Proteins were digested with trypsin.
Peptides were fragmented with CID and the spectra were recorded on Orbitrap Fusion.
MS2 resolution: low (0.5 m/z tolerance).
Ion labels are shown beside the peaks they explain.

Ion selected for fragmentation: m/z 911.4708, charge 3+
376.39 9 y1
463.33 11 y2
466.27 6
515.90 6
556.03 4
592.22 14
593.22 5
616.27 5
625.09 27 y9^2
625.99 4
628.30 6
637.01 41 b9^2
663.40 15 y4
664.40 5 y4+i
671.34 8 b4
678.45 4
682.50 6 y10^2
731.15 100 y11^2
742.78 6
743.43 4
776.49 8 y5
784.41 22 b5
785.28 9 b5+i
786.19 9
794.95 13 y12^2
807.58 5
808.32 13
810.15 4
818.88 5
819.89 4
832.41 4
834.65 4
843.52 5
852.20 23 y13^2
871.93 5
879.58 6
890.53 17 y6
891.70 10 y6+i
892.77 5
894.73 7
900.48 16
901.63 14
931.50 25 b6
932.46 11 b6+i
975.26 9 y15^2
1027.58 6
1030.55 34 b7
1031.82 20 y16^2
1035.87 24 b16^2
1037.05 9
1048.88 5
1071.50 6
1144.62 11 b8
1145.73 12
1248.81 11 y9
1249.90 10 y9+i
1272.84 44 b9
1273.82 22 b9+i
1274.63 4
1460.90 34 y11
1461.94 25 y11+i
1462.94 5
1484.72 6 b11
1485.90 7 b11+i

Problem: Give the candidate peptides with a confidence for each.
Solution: [TMT6plex]-NPDDIFVNQPDPNFNLAESK[TMT6plex] - high, 99%

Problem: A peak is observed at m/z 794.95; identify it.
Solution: The ion at m/z 794.95 is y12^2, corresponding to the last 12 residues (QPDPNFNLAESK), charge 2+.

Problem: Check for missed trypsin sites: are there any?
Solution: No missed sites.

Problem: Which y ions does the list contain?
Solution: y1, y2, y4, y5, y6, y9, y10, y11, y12, y13, y15 and y16.

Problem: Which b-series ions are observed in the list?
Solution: b4, b5, b6, b7, b8, b9, b11 and b16.